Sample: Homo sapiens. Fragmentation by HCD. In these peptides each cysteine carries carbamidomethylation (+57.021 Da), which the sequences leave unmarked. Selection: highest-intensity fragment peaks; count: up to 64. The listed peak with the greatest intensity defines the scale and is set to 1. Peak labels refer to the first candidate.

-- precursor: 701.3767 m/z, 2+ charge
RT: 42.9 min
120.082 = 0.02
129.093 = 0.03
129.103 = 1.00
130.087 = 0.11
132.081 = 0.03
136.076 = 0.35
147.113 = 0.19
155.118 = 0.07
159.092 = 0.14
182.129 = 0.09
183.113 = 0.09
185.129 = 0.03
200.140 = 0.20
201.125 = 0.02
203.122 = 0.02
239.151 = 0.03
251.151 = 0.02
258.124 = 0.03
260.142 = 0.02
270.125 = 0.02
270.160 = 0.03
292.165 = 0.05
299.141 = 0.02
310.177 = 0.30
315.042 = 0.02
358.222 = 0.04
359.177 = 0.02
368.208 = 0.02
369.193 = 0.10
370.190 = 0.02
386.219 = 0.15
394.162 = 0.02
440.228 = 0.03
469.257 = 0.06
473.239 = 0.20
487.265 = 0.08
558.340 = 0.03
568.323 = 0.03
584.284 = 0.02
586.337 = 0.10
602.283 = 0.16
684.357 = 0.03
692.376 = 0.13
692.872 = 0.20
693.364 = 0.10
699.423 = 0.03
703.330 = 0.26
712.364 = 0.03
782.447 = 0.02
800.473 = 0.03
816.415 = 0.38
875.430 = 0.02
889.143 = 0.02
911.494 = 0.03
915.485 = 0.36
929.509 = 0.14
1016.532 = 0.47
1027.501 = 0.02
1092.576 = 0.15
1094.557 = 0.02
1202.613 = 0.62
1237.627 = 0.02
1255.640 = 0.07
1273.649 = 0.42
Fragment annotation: 129.103 (y1-H2O+), 1202.613 (y9+), 1016.532 (y8+), 1273.649 (y10+), 816.415 (y6+), 915.485 (y7+), 136.076 (imm Y), 310.177 (y2+), 703.330 (y5+), 692.872 (precursor-H2O++ isotope), 473.239 (y3+), 200.140 (b2+), 147.113 (y1+), 602.283 (y4+), 386.219 (b3+), 1092.576 (b9+), 159.092 (imm W), 929.509 (b8+), 692.376 (precursor-H2O++), 130.087 (y1-NH3+), 586.337 (b5+), 369.193 (b3-NH3+), 183.113 (b2-NH3+), 182.129 (b2-H2O+), 487.265 (b4+), 1255.640 (b10+), 469.257 (b4-H2O+), 292.165 (y2-H2O+), 358.222 (a3+), 258.124 (int AW), 568.323 (b5-H2O+), 699.423 (b6+), 558.340 (a5+), 800.473 (b7+), 911.494 (b8-H2O+), 368.208 (b3-H2O+), 201.125 (int TV), 394.162 (int TEY), 1237.627 (b10-H2O+)
Best match: KAWTVLTEYYK
Certainty: very high
Could also be: -
PTMs: none
Chemical formula: C68H100N14O18
Calculated monoisotopic mass: 1400.7340 Da
Share of listed intensity explained: 91%
Species: Homo sapiens
Precursor neutral mass: 1400.739 Da